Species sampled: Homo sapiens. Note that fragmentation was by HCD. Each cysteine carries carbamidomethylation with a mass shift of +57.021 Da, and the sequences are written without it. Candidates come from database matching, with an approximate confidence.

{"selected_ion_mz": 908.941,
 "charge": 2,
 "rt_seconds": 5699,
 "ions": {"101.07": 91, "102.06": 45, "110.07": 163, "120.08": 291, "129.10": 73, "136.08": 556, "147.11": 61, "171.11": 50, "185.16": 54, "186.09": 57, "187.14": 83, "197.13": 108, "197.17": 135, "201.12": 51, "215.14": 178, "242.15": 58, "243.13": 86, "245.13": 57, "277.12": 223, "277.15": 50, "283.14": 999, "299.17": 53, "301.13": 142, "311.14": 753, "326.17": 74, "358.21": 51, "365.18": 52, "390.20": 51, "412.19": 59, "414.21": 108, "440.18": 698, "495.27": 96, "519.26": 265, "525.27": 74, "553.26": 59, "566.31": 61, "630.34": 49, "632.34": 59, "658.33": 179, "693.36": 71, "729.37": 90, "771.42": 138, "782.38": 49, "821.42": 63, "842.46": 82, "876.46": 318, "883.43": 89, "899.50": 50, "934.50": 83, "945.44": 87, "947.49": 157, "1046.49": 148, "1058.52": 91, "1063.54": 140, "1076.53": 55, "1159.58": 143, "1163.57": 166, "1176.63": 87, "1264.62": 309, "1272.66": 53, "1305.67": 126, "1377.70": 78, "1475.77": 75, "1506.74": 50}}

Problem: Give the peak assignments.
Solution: 519.26 (y4) | 632.34 (y5 +L) | 876.46 (y7 +PF) | 947.49 (y8 +A) | 1076.53 (y9 +E) | 1163.57 (y10 +S) | 1264.62 (y11 +T) | 1377.70 (y12 +I) | 1506.74 (y13 +E) | 311.14 (b2 +YF) | 440.18 (b3 +E) | 553.26 (b4 +I) | 201.12 (y2-H2O) | 1058.52 (y9-H2O) | 283.14 (a2) | 412.19 (a3) | 525.27 (a4) | 187.14 (int(IT-CO)) | 197.13 (int(IT-H2O)) | 215.14 (int(IT)) | 243.13 (int(EI)) | 245.13 (int(PF)) | 277.12 (int(FE)) | 277.15 (int(YL)) | 301.13 (int(HY)) | 358.21 (int(PFL)) | 390.20 (int(FEI)) | 414.21 (int(LHY)) | 495.27 (int(PFLH)) | 658.33 (int(PFLHY)) | 771.42 (int(PFLHYL)) | 102.06 (E immonium) | 110.07 (H immonium) | 120.08 (F immonium) | 136.08 (Y immonium)

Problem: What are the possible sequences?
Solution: YFEITSEAPFLHYLS - 0.99

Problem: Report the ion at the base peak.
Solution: For m/z 283.14, the assignment is a2: the first 2 residues (YF), charge 1+, minus CO.

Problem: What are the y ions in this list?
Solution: y4, y5, y7, y8, y9, y10, y11, y12 and y13.